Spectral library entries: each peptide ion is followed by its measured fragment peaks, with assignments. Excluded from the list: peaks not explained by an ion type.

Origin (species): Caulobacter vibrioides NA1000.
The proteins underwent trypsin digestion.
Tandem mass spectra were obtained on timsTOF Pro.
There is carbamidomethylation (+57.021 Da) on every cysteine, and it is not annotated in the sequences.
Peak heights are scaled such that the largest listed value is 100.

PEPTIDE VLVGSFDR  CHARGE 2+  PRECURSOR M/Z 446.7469
793.423:22 <y7>
680.338:100 <y6>
662.329:59 <y6-H2O>
581.267:63 <y5>
524.245:9 <y4>
507.217:16 <y4-NH3>
420.186:7 <y3-NH3>
Confidence: high, 98%

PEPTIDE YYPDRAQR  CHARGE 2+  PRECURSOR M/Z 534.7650
1068.518:100 <p>
905.475:5 <y7>
894.410:3 <b7>
742.397:3 <y6>
725.367:16 <y6-NH3>
695.322:2 <b5>
645.331:1 <y5>
525.768:2 <p-H2O^2>
513.294:2 <y4-NH3>
374.208:2 <y3>
357.187:2 <y3-NH3>
299.136:4 <a2>
Confidence: high, 99%